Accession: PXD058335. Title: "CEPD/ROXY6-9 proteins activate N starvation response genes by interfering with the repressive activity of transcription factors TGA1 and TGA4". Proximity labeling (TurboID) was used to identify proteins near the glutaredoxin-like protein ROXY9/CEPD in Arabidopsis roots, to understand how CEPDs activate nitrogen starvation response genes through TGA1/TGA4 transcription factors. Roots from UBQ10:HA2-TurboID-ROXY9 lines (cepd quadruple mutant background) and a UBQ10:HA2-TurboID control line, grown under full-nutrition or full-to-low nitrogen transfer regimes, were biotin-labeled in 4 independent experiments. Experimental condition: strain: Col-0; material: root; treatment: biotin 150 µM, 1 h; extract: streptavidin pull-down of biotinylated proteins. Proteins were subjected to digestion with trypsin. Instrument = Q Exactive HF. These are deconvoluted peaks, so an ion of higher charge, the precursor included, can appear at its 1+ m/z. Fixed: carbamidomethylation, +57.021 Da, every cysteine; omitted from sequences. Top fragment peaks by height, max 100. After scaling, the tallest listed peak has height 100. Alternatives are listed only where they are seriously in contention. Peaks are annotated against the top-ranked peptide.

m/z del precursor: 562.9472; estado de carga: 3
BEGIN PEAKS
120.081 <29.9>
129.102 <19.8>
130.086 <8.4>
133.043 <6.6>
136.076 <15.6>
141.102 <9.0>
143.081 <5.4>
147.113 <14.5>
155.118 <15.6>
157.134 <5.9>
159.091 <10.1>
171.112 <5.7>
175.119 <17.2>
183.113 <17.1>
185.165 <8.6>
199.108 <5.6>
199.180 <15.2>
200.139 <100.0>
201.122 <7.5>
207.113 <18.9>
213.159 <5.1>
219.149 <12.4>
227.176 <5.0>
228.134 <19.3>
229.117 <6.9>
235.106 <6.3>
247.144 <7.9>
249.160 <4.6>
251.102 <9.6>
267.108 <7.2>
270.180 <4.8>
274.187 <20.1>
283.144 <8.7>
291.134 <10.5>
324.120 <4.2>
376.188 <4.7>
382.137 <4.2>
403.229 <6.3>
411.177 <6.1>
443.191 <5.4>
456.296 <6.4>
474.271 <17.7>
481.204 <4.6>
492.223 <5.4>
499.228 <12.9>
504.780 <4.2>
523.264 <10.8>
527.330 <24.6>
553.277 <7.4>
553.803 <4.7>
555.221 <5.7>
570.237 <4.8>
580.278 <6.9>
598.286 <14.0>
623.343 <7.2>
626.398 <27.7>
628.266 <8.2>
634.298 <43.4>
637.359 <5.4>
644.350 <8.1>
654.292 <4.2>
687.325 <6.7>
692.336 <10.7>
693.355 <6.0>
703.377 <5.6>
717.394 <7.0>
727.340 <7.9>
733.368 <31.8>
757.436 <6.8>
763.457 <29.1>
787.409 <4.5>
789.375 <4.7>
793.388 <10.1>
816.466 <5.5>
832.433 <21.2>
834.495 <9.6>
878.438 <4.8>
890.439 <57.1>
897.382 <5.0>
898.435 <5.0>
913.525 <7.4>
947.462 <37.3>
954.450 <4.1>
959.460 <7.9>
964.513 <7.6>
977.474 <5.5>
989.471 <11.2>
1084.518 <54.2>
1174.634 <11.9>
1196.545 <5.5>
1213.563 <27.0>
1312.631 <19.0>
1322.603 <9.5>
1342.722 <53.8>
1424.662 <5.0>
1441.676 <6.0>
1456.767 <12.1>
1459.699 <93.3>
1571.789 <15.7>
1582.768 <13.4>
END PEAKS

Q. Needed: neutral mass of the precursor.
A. 1685.820 Da, i.e. (m/z − 1.00728) × 3.

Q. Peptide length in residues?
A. 14 residues.

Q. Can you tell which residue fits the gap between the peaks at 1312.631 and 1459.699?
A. The two peaks differ by 147.068; this matches phenylalanine (F), residue mass 147.068.

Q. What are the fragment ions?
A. a2 200.139, y12 1459.699, y9 1084.518, y5 634.298, y8 947.462, y6 733.368, immonium F 120.081, b10 1213.563, y7 832.433, y2 274.187, b2 228.134, y11 1312.631, b4 474.271, y1 175.119, b10-H2O++ 598.286, int. FV-CO 219.149, int. FV 247.144, int. VE-CO 201.122, int. EH 267.108, int. VE 229.117, immonium C(cam) 133.043, y3 403.229, y12-H2O 1441.676, b10-NH3 1196.545, int. FVE 376.188, int. VEHD 481.204, int. EHD 382.137

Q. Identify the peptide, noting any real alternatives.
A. NIFVEHDVVCAEVR (0.99)

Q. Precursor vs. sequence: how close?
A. The calculated value is m/z 562.9471, and the resulting error is +0.1 ppm.